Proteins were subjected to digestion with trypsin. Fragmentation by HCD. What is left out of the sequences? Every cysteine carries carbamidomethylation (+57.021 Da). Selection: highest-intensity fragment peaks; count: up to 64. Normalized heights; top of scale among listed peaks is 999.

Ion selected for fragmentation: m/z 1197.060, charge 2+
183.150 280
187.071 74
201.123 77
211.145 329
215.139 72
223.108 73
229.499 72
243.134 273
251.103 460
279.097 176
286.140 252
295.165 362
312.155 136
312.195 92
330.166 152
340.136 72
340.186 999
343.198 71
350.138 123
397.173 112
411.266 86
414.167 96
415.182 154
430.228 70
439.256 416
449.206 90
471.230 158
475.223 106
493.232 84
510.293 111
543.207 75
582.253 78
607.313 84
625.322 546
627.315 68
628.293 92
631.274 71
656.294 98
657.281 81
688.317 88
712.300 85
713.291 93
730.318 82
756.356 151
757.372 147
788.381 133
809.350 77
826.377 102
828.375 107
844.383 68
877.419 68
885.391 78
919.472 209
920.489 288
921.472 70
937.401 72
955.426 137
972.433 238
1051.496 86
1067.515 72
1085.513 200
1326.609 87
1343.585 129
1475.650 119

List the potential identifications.
IESYYSTQIEEMPLEVADYL (99%)

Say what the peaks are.
| m/z | ion |
|---|---|
| 215.139 | a2 |
| 243.134 | b2 |
| 286.140 | internal VAD |
| 295.165 | y2 |
| 312.155 | b3-18 |
| 330.166 | b3 |
| 340.186 | internal PLE |
| 343.198 | internal TQI |
| 414.167 | internal SYY |
| 415.182 | internal EVAD |
| 430.228 | internal STQI |
| 439.256 | internal PLEV |
| 449.206 | internal VADY |
| 471.230 | internal EMPL |
| 475.223 | b4-18 |
| 493.232 | b4 |
| 510.293 | internal PLEVA |
| 543.207 | internal ESYY |
| 625.322 | internal PLEVAD |
| 656.294 | b5 |
| 826.377 | b7-18 |
| 844.383 | b7 |
| 919.472 | y8 |
| 972.433 | b8 |
| 1067.515 | b9-18 |
| 1085.513 | b9 |
| 1343.585 | b11 |

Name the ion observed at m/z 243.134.
You are looking at b2 at m/z 243.134, which corresponds to the first 2 residues (IE), charge 1+.